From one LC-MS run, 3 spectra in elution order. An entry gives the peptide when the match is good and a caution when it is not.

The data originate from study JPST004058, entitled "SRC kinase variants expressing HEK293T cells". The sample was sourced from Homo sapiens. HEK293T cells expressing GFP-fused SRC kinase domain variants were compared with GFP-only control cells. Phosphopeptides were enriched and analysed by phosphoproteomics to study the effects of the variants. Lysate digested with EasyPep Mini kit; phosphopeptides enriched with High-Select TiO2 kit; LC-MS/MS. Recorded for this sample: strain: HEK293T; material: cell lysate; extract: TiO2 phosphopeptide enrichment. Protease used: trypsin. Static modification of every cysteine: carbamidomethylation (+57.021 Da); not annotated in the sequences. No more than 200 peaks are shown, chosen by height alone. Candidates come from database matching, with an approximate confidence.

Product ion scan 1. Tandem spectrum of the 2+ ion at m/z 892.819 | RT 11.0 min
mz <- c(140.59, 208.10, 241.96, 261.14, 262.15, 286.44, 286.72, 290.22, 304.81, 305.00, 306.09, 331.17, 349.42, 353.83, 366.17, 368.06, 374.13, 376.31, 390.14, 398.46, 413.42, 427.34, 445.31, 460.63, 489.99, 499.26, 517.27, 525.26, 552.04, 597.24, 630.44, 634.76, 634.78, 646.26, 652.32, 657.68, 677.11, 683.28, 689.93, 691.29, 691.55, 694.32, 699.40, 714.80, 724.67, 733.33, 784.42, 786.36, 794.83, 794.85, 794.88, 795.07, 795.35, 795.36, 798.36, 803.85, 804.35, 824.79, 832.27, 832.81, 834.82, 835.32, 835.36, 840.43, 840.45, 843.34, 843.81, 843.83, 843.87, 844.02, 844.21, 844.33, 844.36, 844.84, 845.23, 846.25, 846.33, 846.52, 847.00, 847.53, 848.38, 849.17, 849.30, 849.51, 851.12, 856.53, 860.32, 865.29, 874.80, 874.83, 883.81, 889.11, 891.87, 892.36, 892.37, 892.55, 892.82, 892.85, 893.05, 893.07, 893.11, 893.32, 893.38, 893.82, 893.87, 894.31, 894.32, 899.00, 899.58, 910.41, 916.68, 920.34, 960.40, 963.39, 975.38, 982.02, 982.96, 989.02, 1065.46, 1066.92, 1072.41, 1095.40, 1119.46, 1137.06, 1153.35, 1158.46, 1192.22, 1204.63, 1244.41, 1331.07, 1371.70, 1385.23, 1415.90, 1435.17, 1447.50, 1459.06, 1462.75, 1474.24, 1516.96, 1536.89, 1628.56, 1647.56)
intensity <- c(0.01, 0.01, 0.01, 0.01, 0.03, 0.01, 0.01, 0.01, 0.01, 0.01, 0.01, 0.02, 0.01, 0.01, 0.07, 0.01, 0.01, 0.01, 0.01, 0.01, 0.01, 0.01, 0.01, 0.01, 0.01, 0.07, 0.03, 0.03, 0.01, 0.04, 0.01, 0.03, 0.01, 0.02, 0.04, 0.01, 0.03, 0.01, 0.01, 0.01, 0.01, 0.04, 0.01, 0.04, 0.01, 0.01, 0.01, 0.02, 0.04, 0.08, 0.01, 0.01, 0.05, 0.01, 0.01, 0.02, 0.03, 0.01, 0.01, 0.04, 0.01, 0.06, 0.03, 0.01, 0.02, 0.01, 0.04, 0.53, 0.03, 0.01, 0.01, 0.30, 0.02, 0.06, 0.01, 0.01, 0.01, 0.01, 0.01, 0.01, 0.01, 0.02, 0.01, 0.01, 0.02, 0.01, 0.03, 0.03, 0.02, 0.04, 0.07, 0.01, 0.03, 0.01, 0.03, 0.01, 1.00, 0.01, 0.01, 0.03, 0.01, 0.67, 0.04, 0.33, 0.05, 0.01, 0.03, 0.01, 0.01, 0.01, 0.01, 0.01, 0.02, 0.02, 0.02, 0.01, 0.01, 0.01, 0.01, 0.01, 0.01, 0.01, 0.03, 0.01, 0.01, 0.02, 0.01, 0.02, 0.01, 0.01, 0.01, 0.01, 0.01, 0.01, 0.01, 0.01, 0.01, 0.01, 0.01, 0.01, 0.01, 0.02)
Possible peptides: {"HEVSAS[+79.9663]TQST[+79.9663]PAS[+79.9663]SR": "speculative", "HEVS[+79.9663]ASTQST[+79.9663]PAS[+79.9663]SR": "speculative", "HEVSAS[+79.9663]TQS[+79.9663]TPAS[+79.9663]SR": "speculative", "HEVS[+79.9663]ASTQS[+79.9663]TPAS[+79.9663]SR": "speculative"}
Assignments, assuming the first: 262.15: y2, 597.24: y5, 865.29: y7, 1647.56: y14, 366.17: b3, 920.34: b8, 331.17: y3-H3PO4, 499.26: y5-H3PO4, 694.32: b7-H3PO4, 892.36: a8, 843.83: precursor-H3PO4^2, 883.81: precursor-H2O^2, 892.82: precursor^2

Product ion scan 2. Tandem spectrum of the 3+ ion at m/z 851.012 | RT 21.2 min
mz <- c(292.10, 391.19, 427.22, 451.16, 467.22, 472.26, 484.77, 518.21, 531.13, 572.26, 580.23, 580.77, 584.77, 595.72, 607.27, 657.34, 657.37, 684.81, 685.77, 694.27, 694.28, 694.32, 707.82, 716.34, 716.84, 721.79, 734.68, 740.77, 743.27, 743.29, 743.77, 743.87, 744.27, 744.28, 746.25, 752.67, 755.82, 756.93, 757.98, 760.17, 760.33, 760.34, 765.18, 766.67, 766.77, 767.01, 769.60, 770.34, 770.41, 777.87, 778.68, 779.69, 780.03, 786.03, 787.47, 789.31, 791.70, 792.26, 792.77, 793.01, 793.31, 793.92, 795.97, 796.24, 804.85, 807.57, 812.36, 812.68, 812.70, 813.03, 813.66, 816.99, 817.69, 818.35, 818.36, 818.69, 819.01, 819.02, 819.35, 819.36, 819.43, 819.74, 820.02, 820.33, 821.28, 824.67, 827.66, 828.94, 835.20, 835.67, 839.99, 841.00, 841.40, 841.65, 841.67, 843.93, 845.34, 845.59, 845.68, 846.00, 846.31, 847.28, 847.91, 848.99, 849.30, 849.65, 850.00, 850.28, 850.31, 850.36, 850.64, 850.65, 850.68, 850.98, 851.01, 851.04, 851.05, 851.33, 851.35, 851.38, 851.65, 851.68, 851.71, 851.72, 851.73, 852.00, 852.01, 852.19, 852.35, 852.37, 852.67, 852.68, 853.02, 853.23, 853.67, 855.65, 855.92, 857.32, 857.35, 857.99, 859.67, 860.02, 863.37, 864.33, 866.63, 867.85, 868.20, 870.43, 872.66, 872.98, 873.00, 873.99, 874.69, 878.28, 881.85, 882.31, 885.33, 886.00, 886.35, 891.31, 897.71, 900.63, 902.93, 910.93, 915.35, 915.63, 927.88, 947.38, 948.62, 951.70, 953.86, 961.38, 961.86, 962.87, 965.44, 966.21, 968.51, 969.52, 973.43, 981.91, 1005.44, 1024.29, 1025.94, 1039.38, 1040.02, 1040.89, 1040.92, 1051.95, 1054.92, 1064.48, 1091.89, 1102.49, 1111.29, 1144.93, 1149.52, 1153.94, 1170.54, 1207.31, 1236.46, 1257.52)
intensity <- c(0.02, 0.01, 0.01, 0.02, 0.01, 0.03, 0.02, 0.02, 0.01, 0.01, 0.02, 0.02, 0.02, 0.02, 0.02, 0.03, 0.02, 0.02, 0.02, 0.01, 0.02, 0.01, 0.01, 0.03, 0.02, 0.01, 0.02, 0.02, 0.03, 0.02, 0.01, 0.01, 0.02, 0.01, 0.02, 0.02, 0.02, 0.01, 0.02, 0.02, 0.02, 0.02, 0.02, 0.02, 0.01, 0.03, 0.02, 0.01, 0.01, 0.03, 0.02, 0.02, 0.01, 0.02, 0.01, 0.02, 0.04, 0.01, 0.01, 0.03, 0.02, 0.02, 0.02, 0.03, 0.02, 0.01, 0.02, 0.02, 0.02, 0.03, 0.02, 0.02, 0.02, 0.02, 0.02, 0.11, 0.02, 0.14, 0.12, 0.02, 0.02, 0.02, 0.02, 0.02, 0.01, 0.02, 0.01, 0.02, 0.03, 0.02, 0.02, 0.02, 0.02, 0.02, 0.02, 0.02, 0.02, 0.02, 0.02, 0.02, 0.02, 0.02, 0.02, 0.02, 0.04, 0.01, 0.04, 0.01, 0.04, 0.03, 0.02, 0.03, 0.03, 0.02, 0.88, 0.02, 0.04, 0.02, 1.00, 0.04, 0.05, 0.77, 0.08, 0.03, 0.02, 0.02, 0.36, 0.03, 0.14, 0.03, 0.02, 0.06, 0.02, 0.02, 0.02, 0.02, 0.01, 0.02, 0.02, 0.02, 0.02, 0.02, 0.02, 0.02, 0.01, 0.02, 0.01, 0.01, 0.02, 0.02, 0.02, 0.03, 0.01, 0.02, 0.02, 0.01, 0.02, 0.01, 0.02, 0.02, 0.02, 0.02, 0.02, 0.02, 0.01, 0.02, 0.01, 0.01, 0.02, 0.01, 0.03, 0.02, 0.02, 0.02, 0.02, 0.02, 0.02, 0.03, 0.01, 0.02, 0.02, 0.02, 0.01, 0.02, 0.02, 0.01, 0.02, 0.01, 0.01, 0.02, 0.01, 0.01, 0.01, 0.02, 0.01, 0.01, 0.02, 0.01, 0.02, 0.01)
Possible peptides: {"SS[+79.9663]PVNNHHS[+79.9663]PGQT[+79.9663]PTLGQPEAR": "speculative", "S[+79.9663]SPVNNHHS[+79.9663]PGQT[+79.9663]PTLGQPEAR": "speculative"}
Assignments, assuming the first: 472.26: y4, 657.34: y6, 770.41: y7, 968.51: y9, 484.77: y9^2, 1149.52: y10, 716.34: y13^2, 451.16: b4, 792.26: b13^2, 891.31: b15^2, 707.82: y13-NH3^2, 927.88: y16-H2O^2, 467.22: b5-H3PO4, 743.27: b13-H3PO4^2, 882.31: b15-H2O^2, 1144.93: b20-NH3^2, 818.36: precursor-H3PO4^3, 845.34: precursor-NH3^3, 851.01: precursor^3, 716.84: y13^2 13C, 743.77: b13-H3PO4^2 13C, 744.27: b13-H3PO4^2 13C2, 744.28: b13-H3PO4^2 13C2, 792.77: b13^2 13C, 969.52: y9 13C

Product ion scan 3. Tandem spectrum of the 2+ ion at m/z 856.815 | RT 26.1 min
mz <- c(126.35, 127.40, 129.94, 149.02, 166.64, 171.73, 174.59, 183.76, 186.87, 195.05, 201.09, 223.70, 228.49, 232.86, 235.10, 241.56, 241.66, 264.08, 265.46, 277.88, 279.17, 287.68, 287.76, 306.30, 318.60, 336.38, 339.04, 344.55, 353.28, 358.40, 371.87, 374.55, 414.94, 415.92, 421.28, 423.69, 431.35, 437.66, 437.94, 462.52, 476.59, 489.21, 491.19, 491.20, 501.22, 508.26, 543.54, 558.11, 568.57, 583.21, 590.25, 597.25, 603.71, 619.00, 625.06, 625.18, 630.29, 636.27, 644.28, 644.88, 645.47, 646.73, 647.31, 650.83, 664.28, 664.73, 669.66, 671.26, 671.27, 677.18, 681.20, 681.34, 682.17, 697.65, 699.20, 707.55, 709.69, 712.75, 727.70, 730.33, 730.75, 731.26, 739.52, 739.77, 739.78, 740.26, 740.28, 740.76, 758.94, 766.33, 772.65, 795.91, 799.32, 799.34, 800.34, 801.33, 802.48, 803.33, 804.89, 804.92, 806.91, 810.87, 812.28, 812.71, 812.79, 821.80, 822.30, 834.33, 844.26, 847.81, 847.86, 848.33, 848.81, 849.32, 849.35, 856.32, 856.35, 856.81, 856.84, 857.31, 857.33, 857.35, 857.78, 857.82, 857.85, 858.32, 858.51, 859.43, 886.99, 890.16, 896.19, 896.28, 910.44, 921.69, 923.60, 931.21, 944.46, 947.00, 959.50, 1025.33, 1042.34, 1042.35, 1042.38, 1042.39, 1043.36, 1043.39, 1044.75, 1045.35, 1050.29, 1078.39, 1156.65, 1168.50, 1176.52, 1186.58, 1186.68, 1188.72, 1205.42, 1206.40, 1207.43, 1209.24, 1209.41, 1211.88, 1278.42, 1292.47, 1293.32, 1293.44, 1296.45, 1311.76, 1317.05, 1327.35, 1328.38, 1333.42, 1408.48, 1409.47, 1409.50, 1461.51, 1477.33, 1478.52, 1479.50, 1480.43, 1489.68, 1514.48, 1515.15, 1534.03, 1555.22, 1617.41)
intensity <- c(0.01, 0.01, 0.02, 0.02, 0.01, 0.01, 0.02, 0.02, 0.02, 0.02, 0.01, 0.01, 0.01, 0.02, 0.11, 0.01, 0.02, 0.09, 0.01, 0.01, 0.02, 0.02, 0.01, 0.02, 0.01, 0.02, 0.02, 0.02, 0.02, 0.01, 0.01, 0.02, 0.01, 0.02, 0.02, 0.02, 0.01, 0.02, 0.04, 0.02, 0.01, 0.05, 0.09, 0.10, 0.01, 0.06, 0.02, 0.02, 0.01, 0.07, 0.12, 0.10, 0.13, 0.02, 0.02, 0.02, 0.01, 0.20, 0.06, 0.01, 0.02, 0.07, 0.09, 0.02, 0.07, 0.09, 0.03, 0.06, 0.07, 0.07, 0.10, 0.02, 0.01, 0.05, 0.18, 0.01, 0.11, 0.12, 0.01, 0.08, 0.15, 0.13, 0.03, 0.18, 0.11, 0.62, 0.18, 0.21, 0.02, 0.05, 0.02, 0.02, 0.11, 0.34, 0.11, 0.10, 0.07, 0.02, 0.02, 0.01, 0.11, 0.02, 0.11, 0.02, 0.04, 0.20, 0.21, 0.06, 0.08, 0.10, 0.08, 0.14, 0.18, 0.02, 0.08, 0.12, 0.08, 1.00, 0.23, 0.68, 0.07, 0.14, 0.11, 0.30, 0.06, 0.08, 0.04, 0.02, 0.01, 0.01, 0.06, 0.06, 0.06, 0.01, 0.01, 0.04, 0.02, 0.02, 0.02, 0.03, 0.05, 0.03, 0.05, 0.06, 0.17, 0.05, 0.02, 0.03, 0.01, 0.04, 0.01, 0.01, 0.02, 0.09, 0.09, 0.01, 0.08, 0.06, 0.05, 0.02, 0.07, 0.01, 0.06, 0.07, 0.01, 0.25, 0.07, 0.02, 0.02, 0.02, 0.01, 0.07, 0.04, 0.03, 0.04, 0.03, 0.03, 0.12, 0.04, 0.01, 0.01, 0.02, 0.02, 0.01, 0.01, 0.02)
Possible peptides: {"AYADSYY[+79.9663]YEDGGMK": "good"}
Formula: C73H98N15O29PS; Matched intensity: 29%; Bonds covered: 7 of 13; Species: Homo sapiens
Assignments: 636.27: y6, 799.34: y7, 1042.35: y8, 1205.42: y9, 1292.47: y10, 646.73: y10^2, 1478.52: y12, 739.77: y12^2, 671.27: b6, 1206.40: b9, 489.21: y5-H2O, 1025.33: y8-NH3, 1461.51: y12-NH3, 730.75: y12-H2O^2, 731.26: y12-NH3^2, 812.28: y13-H2O^2, 896.28: b7-H2O, 847.81: precursor-H2O^2, 856.81: precursor^2, 800.34: y7 13C, 857.31: precursor^2 13C